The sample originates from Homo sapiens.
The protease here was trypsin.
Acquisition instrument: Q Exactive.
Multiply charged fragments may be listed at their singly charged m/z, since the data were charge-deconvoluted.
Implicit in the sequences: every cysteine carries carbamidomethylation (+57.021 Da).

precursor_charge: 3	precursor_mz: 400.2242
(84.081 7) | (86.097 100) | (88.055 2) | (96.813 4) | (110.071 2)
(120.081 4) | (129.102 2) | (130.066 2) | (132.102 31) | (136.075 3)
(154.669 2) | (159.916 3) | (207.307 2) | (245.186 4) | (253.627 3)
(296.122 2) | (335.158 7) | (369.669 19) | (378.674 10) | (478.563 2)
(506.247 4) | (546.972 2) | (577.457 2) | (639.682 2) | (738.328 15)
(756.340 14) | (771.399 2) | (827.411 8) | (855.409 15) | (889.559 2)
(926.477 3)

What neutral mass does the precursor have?
Applying (m/z − 1.00728) × 3 yields 1197.651 Da.

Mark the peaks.
132.102 = y1+ +L; 245.186 = y2+ +L; 506.247 = b4+; 253.627 = b4++; 335.158 = b5++ +Y; 756.340 = b6+ +S; 378.674 = b6++; 855.409 = b7+ +V; 738.328 = b6-H2O+; 369.669 = b6-H2O++; 827.411 = a7+; 86.097 = immonium L/I; 110.071 = immonium H; 136.075 = immonium Y

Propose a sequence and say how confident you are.
#1 RHPDYSVVLL (confidence 0.99)

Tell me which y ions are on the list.
y1 and y2.